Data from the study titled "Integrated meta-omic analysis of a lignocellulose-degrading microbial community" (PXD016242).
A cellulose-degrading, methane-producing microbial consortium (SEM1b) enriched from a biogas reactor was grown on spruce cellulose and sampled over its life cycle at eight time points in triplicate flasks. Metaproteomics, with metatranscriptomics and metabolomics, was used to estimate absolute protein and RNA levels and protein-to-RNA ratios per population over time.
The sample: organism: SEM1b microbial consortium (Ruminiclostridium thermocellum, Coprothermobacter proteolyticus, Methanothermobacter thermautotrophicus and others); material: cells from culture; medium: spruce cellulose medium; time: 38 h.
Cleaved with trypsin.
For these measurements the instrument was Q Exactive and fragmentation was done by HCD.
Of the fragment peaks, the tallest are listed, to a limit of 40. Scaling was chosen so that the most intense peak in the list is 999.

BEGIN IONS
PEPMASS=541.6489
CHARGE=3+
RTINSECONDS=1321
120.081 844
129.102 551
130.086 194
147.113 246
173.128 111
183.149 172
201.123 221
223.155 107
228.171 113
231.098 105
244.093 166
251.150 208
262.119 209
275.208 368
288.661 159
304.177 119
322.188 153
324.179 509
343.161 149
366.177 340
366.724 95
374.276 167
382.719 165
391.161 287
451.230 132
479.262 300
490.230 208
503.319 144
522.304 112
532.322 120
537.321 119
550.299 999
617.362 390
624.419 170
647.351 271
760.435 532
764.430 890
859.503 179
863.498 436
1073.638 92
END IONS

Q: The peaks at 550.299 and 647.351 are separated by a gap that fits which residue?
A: A difference of 97.052 is observed; it matches proline (P), residue mass 97.053.

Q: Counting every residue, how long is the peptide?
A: Length: 14 residues.

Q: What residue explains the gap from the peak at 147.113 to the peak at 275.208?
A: A gap of 128.095 fits lysine (K), residue mass 128.095.

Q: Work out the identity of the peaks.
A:
- 120.081: imm. F
- 129.102: y1-H2O
- 130.086: y1-NH3
- 147.113: y1
- 201.123: a2
- 223.155: HL-CO internal
- 228.171: VK internal
- 244.093: NE internal
- 251.150: HL internal
- 262.119: FN internal
- 275.208: y2
- 322.188: HLA internal
- 324.179: b6^2
- 343.161: NEV internal
- 366.177: b3
- 374.276: y3
- 382.719: y6^2
- 391.161: FNE internal
- 451.230: EHLA internal
- 479.262: b4
- 490.230: VFNE internal
- 503.319: y4
- 522.304: a5
- 537.321: y9^2
- 550.299: b5
- 617.362: y5
- 647.351: b6
- 760.435: b7
- 764.430: y6
- 859.503: b8
- 863.498: y7
- 1073.638: y9

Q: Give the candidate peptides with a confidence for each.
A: VEHLAPIVFNEVKK (99%)

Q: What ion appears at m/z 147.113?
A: The identity of the m/z 147.113 peak is y1: the last residue (K), charge 1+.